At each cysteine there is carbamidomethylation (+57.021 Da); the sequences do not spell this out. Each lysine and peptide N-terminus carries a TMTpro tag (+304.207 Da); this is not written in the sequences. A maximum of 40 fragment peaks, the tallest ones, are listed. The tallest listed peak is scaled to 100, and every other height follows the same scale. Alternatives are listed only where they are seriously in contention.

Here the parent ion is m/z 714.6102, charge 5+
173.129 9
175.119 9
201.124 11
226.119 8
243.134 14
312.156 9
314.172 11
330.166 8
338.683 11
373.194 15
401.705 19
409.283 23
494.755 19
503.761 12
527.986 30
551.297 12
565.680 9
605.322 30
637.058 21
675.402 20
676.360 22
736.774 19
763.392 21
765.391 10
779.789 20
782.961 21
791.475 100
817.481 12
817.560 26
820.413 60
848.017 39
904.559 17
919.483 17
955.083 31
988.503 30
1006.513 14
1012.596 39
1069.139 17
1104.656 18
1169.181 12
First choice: EGNASGVSLLEALDTILPPTRPTDKPLR
Estimated confidence: 99%
PTMs: only the fixed ones; Monoisotopic mass: 3568.0121 Da; Precursor mass error: +0.7 ppm; Intensity explained: 88%; Backbone bonds with an ion: 17 of 27; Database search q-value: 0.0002; Source protein: Elongation factor 1-alpha 2 (Eef1a2, P62631); Taxon: Mus musculus; Measured neutral mass: 3568.015 Da
Assignments: y11²⁺ (791.475); b6 (820.413); y12²⁺ (848.017); y15²⁺ (1012.596); y14²⁺ (955.083); b8-H2O (988.503); b3 (605.322); y11³⁺ (527.986); y4 (817.560); y4²⁺ (409.283); b4 (676.360); b5 (763.392); y14³⁺ (637.058); y11-NH3²⁺ (782.961); y18³⁺ (779.789); y15³⁺ (675.402); y17³⁺ (736.774); y17²⁺ (1104.656); y13²⁺ (904.559); y16²⁺ (1069.139); b7 (919.483); internal LE (243.134); b8 (1006.513); y19³⁺ (817.481); y18²⁺ (1169.181); internal LEA (314.172); internal SL (201.124); y1 (175.119); y12³⁺ (565.680); internal SL-CO (173.129); internal LDT-H2O (312.156); internal LDT (330.166)

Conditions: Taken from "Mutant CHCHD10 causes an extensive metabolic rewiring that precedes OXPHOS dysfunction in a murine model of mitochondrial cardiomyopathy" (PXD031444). Species: Mus musculus. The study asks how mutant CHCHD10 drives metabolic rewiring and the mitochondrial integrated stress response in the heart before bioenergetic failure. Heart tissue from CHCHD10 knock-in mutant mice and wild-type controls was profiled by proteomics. Experimental condition: material: heart. Proteins were proteolysed with trypsin. Measured on Orbitrap Fusion Lumos (HCD).